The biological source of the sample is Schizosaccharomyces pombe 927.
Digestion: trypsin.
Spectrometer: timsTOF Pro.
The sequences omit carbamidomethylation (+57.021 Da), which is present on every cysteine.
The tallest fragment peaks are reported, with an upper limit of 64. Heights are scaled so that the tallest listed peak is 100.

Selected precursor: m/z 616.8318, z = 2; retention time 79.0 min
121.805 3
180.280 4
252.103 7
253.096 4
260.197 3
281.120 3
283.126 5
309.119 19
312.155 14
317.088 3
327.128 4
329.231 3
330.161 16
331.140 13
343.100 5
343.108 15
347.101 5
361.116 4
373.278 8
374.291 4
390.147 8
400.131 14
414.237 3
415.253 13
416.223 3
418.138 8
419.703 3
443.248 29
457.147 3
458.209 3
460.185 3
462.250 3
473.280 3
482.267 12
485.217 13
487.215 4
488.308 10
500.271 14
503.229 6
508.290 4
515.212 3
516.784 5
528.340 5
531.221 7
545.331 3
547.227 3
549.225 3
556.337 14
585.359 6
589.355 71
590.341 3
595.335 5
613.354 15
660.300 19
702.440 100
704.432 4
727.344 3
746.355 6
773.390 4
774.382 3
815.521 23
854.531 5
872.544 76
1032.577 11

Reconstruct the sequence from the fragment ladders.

The precursor is at m/z 616.8318, its charge is 2+, and its neutral mass is 1231.649 Da.

From a start of water plus a proton (19.018), the y ions read from the C-terminal end:
y2 260.197: +241.179 = a gap that fits K + L/I (order open)
y3 373.278: +113.081 = L/I
y4 488.308: +115.030 = D
y5 589.355: +101.047 = T
y6 702.440: +113.085 = L/I
y7 815.521: +113.081 = L/I
y8 872.544: +57.023 = G
y9 1032.577: +160.033 = C(+57.02)
Difference between MH+ and the last y ion: 200.08 = a gap that fits A + E (order open)

b series read N-terminus first; origin at a proton (1.007):
b? 361.116: +360.109 = a stretch that the mass alone does not identify
b? 418.138: +57.022 = G
b? 531.221: +113.083 = L/I

That gives [gap 200.08]CGLLTDL[gap 241.179]; these steps do not settle the rest. Any L could be I.

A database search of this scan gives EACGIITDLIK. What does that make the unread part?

EA weighs 200.080, for the gap of 200.08.
IK weighs 241.179, for the gap of 241.179.
Peptide mass: 1231.648 Da (calculated).

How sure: 0.99
Fragment matches: {"260.197": "y2", "373.278": "y3", "488.308": "y4", "589.355": "y5", "702.440": "y6", "815.521": "y7", "872.544": "y8", "1032.577": "y9", "516.784": "y9^2+", "361.116": "b3", "418.138": "b4", "531.221": "b5", "854.531": "y8-H2O", "343.108": "b3-H2O", "400.131": "b4-H2O", "727.344": "b7-H2O", "503.229": "a5", "331.140": "internal CGI", "443.248": "internal IITD"}